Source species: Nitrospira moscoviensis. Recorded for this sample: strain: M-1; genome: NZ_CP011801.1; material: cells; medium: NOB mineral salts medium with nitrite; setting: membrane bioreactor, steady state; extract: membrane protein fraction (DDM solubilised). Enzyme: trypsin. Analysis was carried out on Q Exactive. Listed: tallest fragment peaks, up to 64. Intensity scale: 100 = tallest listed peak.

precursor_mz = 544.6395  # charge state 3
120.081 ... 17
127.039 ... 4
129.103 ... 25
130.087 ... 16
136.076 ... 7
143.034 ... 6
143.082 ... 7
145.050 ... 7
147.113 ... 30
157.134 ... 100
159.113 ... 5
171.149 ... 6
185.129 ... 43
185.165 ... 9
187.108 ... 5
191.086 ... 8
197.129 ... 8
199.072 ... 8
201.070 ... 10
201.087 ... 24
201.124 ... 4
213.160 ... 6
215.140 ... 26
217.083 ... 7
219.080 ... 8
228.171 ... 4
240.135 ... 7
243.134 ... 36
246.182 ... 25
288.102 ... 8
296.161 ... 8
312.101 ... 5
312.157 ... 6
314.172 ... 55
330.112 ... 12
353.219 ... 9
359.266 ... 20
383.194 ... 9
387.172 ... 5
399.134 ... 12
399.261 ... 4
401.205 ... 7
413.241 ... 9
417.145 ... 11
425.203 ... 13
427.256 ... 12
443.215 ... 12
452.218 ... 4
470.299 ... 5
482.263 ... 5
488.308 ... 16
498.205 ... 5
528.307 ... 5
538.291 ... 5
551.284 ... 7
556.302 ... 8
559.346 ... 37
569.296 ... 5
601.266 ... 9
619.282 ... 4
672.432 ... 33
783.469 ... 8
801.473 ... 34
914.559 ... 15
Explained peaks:
mz,ion
147.113,y1
246.182,y2
359.266,y3
488.308,y4
559.346,y5
672.432,y6
801.473,y7
914.559,y8
185.129,b2
314.172,b3
401.205,b4
619.282,b6
129.103,y1-H2O
130.087,y1-NH3
228.171,y2-H2O
470.299,y4-H2O
783.469,y7-H2O
296.161,b3-H2O
383.194,b4-H2O
601.266,b6-H2O
157.134,a2
159.113,internal-SV-CO
185.165,internal-VL-CO
187.108,internal-SV
191.086,internal-SM-CO
199.072,internal-ES-H2O
201.070,internal-SM-H2O
201.087,internal-AE
213.160,internal-VL
215.140,internal-IE-CO
217.083,internal-ES
219.080,internal-SM
243.134,internal-IE
413.241,internal-AELV
427.256,internal-LELA
443.215,internal-ELAE
Best candidate: AIESMSVLELAELVK (confident, 99%)
Chemical formula: C72H126N16O24S | Intensity explained: 77% | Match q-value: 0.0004 | Precursor neutral mass: 1630.897 Da | Order not shown by the fragments: A1-I2, M5-S6